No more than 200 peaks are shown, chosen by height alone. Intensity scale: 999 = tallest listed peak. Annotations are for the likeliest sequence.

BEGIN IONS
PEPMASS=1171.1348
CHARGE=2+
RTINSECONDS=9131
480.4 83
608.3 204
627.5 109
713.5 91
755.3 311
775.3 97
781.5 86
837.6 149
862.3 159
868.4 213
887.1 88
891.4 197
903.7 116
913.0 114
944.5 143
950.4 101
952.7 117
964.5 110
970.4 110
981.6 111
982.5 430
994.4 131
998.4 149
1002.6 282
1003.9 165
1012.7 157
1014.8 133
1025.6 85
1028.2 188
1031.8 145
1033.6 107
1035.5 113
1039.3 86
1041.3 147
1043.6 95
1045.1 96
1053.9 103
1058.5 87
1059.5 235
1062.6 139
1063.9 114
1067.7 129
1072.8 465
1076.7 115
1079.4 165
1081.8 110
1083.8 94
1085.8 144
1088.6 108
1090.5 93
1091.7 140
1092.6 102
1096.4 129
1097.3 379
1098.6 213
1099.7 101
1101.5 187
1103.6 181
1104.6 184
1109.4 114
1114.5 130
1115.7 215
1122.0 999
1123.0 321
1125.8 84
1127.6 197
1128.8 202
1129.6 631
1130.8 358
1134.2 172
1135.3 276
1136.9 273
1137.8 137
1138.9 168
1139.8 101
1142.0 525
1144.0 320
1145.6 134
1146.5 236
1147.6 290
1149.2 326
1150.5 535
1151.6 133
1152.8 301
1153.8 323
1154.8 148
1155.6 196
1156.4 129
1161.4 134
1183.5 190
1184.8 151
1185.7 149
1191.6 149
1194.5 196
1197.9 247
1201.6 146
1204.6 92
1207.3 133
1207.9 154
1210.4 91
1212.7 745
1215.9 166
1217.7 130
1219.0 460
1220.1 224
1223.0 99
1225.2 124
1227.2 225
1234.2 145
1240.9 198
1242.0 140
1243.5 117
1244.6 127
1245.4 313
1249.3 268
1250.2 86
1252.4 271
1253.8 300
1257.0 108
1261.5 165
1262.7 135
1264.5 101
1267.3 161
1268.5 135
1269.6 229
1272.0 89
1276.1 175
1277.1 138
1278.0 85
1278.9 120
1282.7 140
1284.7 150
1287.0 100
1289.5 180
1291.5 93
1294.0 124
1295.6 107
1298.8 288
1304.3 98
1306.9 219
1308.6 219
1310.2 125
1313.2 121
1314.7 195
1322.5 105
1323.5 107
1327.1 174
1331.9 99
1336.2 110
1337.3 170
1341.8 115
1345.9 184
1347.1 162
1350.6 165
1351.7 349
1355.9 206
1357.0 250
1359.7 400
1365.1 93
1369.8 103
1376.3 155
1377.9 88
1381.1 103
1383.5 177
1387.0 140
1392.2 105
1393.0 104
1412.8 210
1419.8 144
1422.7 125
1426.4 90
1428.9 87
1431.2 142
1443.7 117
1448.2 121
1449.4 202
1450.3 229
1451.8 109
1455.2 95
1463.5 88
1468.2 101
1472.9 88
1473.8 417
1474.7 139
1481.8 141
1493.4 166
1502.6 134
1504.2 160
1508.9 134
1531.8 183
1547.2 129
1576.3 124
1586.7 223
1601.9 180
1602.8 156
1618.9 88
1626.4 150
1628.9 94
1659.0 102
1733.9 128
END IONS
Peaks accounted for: y6 (1002.6) | y7 +I (1115.7) | y8 +P (1212.7) | y9 +F (1359.7) | y10 +N (1473.8) | y12 +FI (1733.9) | b3 +(tmt)-YSQ (608.3) | b4 +F (755.3) | b6 +IN (982.5) | b7 +F (1129.6) | b11 (1601.9) | b6-H2O (964.5) | y10 13C (1474.7) | b11 13C (1602.8)
Top candidate: (tmt)-YSQFINFPIYVW(kyn)SSK(tmt)
Reliability: high
Formula: C108[13C]8H167N21[15N]2O28
Calculated mass: 2340.2560 Da
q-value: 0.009
Source protein: Endoplasmin (HSP90B1, P14625)
Location: 271-285
Species: Homo sapiens
Measured neutral mass: 2340.255 Da
Order not shown by the fragments: Y1-Q3, Y10-V11, W12-K15

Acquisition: The biological material was derived from Homo sapiens. The sample: fraction: 17. Proteins were cut into peptides with trypsin. Fragment spectra were generated by CID and measured on Orbitrap Fusion Lumos. Fragment tolerance: 0.5 m/z.